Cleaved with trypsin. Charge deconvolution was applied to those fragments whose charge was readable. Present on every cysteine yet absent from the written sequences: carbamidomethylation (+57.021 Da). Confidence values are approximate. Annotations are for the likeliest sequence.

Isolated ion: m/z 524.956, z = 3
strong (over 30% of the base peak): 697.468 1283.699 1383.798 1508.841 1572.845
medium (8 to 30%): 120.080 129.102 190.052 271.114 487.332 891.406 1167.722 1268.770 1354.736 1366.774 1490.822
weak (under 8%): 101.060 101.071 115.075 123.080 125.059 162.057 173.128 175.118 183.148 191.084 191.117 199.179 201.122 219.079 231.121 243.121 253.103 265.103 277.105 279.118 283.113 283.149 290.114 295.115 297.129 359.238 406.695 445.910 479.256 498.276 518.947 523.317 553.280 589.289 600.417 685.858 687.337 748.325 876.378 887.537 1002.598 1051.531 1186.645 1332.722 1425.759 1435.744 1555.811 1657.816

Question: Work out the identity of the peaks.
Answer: 1383.798 y12+; 1572.845 parent+; 697.468 y6+; 190.052 b1+; 1268.770 y11+; 487.332 y4+; 1366.774 y12-NH3+; 1167.722 y10+; 175.118 y1+; 876.378 b7+; 359.238 y3+; 101.071 imm. Q; 518.947 parent-H2O+++; 748.325 b6+; 162.057 a1+; 600.417 y5+

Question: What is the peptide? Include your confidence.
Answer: [+42.0106]-M[+15.9949]DTSRVQPIKLAR
Assignment confidence: 0.99
Other contenders: none

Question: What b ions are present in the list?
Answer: b1, b6 and b7.

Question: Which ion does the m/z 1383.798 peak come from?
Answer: Identity of m/z 1383.798: y12+ - the last 12 residues (DTSRVQPIKLAR), charge 1+.